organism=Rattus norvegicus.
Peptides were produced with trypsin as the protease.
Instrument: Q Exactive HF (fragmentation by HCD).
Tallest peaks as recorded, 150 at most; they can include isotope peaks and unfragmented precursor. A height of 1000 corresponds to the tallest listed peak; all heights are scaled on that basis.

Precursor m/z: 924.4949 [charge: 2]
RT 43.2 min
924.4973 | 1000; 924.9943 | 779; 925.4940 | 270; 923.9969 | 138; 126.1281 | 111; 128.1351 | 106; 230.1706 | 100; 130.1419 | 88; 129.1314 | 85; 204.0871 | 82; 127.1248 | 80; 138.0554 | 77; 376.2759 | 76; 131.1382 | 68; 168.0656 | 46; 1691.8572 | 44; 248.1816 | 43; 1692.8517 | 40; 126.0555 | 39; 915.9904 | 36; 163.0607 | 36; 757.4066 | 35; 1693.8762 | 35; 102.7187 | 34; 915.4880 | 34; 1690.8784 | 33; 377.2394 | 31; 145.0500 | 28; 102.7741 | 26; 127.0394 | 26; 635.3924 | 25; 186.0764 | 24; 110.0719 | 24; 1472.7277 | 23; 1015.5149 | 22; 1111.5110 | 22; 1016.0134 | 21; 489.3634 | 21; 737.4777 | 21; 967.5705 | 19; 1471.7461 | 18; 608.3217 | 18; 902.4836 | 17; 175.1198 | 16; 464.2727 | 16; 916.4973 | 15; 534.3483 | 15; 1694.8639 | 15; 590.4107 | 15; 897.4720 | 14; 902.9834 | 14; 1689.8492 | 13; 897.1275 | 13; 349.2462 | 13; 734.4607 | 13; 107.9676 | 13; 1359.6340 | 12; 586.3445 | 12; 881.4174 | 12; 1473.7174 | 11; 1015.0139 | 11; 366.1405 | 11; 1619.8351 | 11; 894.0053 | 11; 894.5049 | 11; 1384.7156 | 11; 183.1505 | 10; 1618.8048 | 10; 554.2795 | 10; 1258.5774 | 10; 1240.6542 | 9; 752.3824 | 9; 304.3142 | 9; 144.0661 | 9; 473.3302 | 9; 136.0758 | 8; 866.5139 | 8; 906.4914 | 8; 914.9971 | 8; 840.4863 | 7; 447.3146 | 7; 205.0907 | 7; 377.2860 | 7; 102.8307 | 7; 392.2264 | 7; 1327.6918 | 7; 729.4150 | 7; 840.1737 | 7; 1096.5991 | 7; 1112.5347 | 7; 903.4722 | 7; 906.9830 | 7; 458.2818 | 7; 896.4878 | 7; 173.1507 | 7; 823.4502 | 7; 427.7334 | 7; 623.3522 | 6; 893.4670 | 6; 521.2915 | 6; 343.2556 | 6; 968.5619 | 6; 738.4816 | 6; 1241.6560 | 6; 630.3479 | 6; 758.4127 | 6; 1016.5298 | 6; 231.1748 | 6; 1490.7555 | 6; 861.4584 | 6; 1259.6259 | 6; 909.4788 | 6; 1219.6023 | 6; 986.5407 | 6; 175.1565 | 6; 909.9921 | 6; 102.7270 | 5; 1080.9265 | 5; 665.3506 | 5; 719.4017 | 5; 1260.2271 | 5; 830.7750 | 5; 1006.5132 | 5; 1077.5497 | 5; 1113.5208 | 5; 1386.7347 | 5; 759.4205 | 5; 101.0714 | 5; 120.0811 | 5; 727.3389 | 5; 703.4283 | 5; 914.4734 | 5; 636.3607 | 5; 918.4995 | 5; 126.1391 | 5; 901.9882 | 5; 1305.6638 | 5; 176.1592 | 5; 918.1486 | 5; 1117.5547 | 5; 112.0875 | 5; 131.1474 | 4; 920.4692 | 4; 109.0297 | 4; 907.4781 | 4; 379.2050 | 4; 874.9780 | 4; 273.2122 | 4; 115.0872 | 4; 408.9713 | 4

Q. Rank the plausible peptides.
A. [TMT6plex]-FSGSGSETEFTLK[TMT6plex]
Match probability: 99%

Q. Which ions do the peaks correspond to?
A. imm F = 120.0811; reporter ion = 126.1281; reporter ion = 127.1248; reporter ion = 128.1351; reporter ion = 129.1314; reporter ion = 130.1419; reporter ion = 131.1382; reporter ion = 131.1474; intact tag = 230.1706; intact tag+i = 231.1748; a1 = 349.2462; y1 = 376.2759; b1 = 377.2394; b2 = 464.2727; y2 = 489.3634; b3 = 521.2915; y3 = 590.4107; b4 = 608.3217; b5 = 665.3506; y4 = 737.4777; y4+i = 738.4816; b6 = 752.3824; y5 = 866.5139; b7 = 881.4174; prec-H2O^2 = 915.4880; prec-H2O^2+i = 915.9904; prec-H2O^2+2i = 916.4973; prec^2 = 924.4973; prec^2+i = 924.9943; prec^2+2i = 925.4940; y6 = 967.5705; y7 = 1096.5991; b9 = 1111.5110; y9 = 1240.6542; y9+i = 1241.6560; b10 = 1258.5774; y10 = 1327.6918; b11 = 1359.6340; y11 = 1384.7156; y12 = 1471.7461; b12 = 1472.7277

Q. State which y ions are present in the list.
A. y1, y2, y3, y4, y5, y6, y7, y9, y10, y11 and y12.